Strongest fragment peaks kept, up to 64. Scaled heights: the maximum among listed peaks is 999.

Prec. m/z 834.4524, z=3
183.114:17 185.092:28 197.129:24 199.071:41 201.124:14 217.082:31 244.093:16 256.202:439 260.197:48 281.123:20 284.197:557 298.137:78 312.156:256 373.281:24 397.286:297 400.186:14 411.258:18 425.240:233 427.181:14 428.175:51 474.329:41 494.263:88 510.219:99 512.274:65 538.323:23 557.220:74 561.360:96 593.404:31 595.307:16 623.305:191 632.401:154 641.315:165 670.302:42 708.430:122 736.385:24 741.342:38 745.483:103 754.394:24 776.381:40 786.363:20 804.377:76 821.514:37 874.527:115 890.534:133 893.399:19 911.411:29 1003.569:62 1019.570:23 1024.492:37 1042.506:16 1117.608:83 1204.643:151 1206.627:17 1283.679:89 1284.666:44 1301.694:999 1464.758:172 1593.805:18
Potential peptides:
- [+57.0215]-ILIPVDLSEYPSNEEIASTLLK (confidence 70%)
Precursor neutral mass: 2500.335 Da
Fragment ions: y2 = 260.197 | y3 = 373.281 | y4 = 474.329 | y5 = 561.360 | y6 = 632.401 | y7 = 745.483 | y8 = 874.527 | y9 = 1003.569 | y10 = 1117.608 | y11 = 1204.643 | y12 = 1301.694 | y13 = 1464.758 | y14 = 1593.805 | b2 = 284.197 | b3 = 397.286 | b5 = 593.404 | b6 = 708.430 | b7 = 821.514 | y12-H2O = 1283.679 | y12-NH3 = 1284.666 | b8-H2O = 890.534 | b9-H2O = 1019.570 | a2 = 256.202 | LS-H2O internal = 183.114 | PS internal = 185.092 | PV internal = 197.129 | SE-H2O internal = 199.071 | LS internal = 201.124 | SE internal = 217.082 | NE internal = 244.093 | PVD internal = 312.156 | IPVD internal = 425.240 | PSNE internal = 428.175 | PVDLS internal = 512.274 | PSNEE internal = 557.220 | PVDLSE internal = 641.315 | PSNEEI internal = 670.302

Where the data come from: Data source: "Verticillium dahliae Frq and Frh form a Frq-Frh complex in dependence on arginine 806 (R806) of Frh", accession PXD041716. Sample organism: Verticillium dahliae JR2. Sample conditions: strain: JR2; material: mycelium; medium: simulated xylem medium; time: 2 days; extract: GFP pull-down eluate. Peptides were generated by digestion with trypsin. Mass spectrometer: Q Exactive HF. The software merged each recognised isotope cluster into one peak at charge 1.